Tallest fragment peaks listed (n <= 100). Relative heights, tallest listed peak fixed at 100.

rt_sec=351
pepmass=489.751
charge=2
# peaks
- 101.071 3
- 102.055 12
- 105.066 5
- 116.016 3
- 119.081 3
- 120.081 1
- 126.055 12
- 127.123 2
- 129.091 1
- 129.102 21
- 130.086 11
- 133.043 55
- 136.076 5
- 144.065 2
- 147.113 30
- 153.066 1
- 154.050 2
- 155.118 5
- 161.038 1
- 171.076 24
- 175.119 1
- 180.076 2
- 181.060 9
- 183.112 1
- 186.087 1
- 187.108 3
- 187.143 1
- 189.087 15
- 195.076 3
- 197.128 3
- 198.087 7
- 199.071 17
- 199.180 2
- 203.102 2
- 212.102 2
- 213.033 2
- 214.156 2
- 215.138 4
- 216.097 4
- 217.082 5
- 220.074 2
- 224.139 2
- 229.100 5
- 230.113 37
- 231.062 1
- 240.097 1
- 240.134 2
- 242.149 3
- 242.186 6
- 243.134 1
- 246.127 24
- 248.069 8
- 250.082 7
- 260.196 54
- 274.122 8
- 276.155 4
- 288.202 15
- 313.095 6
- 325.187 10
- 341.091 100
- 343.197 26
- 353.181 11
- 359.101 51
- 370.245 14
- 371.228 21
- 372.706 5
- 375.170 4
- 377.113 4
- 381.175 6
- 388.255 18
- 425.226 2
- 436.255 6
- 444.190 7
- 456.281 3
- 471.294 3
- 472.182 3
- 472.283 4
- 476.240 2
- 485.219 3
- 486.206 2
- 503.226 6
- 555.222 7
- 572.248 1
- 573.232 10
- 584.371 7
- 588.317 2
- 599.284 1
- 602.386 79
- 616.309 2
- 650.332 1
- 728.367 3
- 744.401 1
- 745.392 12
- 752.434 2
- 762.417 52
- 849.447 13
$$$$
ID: ESC[Carbamidomethyl]ITQLK, near certain
Formula: C40H71N11O15S; Intensity explained: 68%; Bond coverage: 6 of 7; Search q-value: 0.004; Order not fixed by the main ion series: I4-T5
Assignments: y1 +K 147.113 | y2 +L 260.196 | y3 +Q 388.255 | y5 +IT 602.386 | y6 +C[Carbamidomethyl] 762.417 | y7 +S 849.447 | y7 2+ 425.226 | b2 +ES 217.082 | b3 +C[Carbamidomethyl] 377.113 | y1-H2O 129.102 | y1-NH3 130.086 | y2-H2O 242.186 | y3-H2O 370.245 | y3-NH3 371.228 | y4-H2O 471.294 | y5-H2O 584.371 | y6-H2O 744.401 | y6-NH3 745.392 | y6-H2O 2+ 372.706 | b2-H2O 199.071 | b3-H2O 359.101 | b4-H2O 472.182 | b5-H2O 573.232 | a1 102.055 | a2 189.087 | internal-IT-CO 187.143 | internal-IT-H2O 197.128 | internal-TQ-H2O 212.102 | internal-QL-CO 214.156 | internal-IT 215.138 | internal-SC[Carbamidomethyl]-CO 220.074 | internal-TQ 230.113 | internal-QL 242.149 | internal-C[Carbamidomethyl]I-CO 246.127 | internal-SC[Carbamidomethyl] 248.069 | internal-C[Carbamidomethyl]I 274.122 | internal-ITQ-H2O 325.187 | internal-ITQ 343.197 | internal-C[Carbamidomethyl]IT 375.170 | internal-ITQL 456.281 | internal-C[Carbamidomethyl]ITQ 503.226 | Imm-Q 101.071 | Imm-C(cam) 133.043

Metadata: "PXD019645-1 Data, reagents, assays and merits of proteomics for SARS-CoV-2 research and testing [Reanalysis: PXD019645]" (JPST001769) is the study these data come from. The protein sample was treated with trypsin for digestion. The instrument in this experiment was Orbitrap Fusion Lumos.